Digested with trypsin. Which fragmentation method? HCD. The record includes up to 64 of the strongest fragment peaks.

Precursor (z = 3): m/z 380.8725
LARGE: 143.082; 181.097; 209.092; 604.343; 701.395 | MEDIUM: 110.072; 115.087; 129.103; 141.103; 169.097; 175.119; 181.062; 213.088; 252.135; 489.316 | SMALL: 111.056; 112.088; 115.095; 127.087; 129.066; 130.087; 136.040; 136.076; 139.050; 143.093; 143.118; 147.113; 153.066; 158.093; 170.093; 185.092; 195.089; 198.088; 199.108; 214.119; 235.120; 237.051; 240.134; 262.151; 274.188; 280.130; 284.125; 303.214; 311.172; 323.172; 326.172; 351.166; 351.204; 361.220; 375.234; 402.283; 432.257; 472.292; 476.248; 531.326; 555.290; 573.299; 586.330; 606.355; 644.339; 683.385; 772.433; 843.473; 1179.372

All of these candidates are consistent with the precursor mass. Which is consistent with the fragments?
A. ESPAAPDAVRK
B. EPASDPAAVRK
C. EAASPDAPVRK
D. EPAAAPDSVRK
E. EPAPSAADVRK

Answer: D

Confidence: 0.99
Ion assignments: 112.088 imm. R-NH3; 129.103 y1-H2O; 130.087 y1-NH3; 147.113 y1; 199.108 a2; 209.092 b2-H2O; 214.119 internal-AAA; 240.134 internal-PAA; 280.130 b3-H2O; 284.125 internal-APD; 303.214 y2; 311.172 internal-PAAA; 351.166 b4-H2O; 351.204 y6^2; 402.283 y3; 472.292 y4-NH3; 489.316 y4; 555.290 internal-PDSVR; 586.330 y5-H2O; 604.343 y5; 683.385 y6-H2O; 701.395 y6; 772.433 y7; 843.473 y8